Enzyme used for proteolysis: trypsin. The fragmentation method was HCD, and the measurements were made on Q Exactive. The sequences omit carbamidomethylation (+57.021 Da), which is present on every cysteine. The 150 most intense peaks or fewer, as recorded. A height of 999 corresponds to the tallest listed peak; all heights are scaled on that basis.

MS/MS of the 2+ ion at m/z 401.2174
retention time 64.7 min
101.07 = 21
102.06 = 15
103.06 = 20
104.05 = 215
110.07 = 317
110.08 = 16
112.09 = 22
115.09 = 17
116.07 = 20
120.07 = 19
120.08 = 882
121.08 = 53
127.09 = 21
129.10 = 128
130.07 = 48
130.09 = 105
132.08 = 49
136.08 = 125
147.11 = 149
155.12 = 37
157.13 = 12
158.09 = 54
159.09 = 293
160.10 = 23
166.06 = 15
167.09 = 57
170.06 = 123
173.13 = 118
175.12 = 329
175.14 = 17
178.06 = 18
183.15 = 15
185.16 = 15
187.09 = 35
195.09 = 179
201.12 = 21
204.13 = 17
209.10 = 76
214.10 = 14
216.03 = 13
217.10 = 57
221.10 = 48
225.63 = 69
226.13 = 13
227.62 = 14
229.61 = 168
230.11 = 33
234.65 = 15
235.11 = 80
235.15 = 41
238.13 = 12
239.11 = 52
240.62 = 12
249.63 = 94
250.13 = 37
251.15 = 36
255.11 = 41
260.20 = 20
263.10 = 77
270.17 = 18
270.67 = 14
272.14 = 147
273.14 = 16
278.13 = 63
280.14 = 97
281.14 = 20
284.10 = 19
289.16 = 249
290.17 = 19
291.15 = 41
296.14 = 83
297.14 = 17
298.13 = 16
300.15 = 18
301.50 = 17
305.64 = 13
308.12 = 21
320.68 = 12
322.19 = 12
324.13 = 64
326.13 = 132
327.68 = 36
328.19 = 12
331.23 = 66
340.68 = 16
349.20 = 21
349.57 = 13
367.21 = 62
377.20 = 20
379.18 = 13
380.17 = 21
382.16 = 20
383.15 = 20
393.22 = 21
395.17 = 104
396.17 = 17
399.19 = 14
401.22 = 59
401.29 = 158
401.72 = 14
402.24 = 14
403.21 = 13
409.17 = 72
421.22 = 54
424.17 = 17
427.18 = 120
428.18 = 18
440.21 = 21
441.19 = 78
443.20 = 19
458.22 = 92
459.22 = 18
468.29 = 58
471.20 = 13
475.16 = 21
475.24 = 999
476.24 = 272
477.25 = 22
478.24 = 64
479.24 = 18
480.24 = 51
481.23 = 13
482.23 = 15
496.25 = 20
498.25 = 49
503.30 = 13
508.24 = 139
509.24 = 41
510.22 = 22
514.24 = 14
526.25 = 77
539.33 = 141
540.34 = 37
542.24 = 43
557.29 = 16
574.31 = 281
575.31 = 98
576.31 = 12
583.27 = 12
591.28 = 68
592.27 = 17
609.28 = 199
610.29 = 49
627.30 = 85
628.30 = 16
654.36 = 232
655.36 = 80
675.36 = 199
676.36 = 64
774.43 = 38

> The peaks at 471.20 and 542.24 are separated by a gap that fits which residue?
Peak-to-peak difference 71.04; matches alanine (A), residue mass 71.04.

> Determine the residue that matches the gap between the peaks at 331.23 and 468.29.
The gap equals 137.06 and corresponds to histidine (H), which has a residue mass of 137.06.

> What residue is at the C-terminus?
Lysine, written K.

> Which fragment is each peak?
Imm-H (110.07) | Imm-F (120.08) | Imm-F iso1 (121.08) | y1-H2O+ (129.10) | y1-NH3+ (130.09) | y1+ (147.11) | y4++ (234.65) | a2+ (235.11) | y2+ (260.20) | b2+ (263.10) | y5++ (270.17) | internal AHA (280.14) | internal AHA iso1 (281.14) | internal HAL (322.19) | internal DAH (324.13) | y6++ (327.68) | y6++ iso1 (328.19) | y3+ (331.23) | internal AHAL (393.22) | internal DAHA (395.17) | internal DAHA iso1 (396.17) | p++ (401.22) | a4+ (443.20) | y4+ (468.29) | b4+ (471.20) | a5+ (514.24) | y5+ (539.33) | y5+ iso1 (540.34) | b5+ (542.24) | y6+ (654.36) | y6+ iso1 (655.36)

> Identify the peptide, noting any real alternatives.
FDAHALK
Reliability: almost certain
Likely interfering peptide: MGHTVTVWNR [z=3] - y1+ (175.12) | y2+ (289.16) | b3+ (326.13) | b4+ (427.18) | y3+ (475.24) | b5+ (526.25) | y4+ (574.31) | b6+ (627.30) | y5+ (675.36) | y6+ (774.43)